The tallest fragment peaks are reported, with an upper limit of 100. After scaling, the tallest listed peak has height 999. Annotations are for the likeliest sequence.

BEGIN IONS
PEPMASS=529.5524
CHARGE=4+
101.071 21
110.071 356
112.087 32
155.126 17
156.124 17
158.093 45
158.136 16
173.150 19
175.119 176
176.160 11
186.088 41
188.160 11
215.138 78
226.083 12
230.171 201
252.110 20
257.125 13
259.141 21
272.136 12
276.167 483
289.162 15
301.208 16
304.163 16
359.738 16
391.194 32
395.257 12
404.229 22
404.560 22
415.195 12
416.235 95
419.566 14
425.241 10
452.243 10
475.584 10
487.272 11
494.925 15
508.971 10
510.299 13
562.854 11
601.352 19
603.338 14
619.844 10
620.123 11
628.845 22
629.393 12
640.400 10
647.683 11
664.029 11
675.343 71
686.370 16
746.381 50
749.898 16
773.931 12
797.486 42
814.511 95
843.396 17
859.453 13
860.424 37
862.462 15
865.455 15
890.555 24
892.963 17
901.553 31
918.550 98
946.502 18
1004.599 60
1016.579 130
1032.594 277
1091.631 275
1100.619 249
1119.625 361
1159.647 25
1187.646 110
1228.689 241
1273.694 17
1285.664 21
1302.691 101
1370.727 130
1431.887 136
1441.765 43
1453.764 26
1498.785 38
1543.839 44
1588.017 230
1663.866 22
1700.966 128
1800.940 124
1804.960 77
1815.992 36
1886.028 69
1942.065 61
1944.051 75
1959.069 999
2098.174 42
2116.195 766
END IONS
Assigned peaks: y(1) = 175.119; y(2) = 289.162; y(5) = 814.511; b(1) = 301.208; b(2) = 416.235; b(3) = 487.272; b(5) = 901.553; b(6) = 1016.579; b(8) = 1187.646; y(1)-NH3 = 158.093; y(2)-NH3 = 272.136; y(3)-NH3 = 629.393; y(5)-NH3 = 797.486; a(8) = 1159.647; immonium R-NH3 = 112.087; whole tag = 230.171
Top candidate: (+229.16)-ADAGK(+229.16)DGNNPAK(+229.16)NR
Estimated confidence: fairly confident, 90%
Error: +0.2 ppm
Explained intensity: 14%
Bonds covered: 9 of 13
Observed mass: 2114.180 Da

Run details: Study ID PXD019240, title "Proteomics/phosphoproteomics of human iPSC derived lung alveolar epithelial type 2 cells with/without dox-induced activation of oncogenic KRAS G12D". Sample source (organism): Homo sapiens. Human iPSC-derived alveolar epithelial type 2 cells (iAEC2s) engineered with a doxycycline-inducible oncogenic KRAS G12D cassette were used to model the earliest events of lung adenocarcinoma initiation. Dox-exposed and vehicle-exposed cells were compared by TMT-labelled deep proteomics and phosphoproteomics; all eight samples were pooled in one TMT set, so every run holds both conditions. Sample details: strain: iPSC line with NKX2-1 GFP and SFTPC tdTomato reporters; material: iPSC-derived alveolar epithelial type 2 cells; genotype: doxycycline-inducible KRAS G12D in AAVS1; extract: whole proteome; tmt mix: doxycycline vs vehicle. Proteins were digested with trypsin. The instrument in this experiment was Q Exactive HF-X. Fragments with a clear isotope pattern were recalculated as singly charged ions.